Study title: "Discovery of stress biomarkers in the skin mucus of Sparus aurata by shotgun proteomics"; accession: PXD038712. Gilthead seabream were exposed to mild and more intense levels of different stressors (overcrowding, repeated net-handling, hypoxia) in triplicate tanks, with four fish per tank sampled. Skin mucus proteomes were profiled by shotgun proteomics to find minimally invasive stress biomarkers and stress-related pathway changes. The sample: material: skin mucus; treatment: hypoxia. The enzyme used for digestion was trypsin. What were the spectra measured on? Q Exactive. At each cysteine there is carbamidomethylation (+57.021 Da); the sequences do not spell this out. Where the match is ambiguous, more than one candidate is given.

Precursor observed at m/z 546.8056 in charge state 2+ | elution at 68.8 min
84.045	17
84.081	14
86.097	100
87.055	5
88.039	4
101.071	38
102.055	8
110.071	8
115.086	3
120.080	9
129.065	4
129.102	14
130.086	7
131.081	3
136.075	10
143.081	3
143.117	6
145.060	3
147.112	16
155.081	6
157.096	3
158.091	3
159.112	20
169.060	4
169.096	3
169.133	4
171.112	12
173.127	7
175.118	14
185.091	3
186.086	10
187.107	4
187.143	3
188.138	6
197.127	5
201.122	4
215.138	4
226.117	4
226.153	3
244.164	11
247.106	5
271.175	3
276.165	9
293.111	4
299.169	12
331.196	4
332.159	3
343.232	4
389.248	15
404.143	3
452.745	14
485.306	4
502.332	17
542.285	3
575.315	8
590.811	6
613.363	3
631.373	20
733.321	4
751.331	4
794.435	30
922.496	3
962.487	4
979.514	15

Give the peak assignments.
y1 175.12
y2 276.17
y3 389.25
y4 502.33
y5 631.37
y6 794.44
y7 922.50
y8 979.51
b2 171.11
b3 299.17
y1-NH3 158.09
y4-NH3 485.31
y5-H2O 613.36
y7-H2O^2+ 452.75
y8-NH3 962.49
a2 143.12
a3 271.18
int. GQ 186.09
int. LT-CO 187.14
int. LT-H2O 197.13
int. LT 215.14
int. YE 293.11
imm. E-H2O 84.05
imm. L/I 86.10
imm. Q 101.07
imm. E 102.06
imm. Y 136.08

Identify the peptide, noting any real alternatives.
LGQYEILTR [0.99]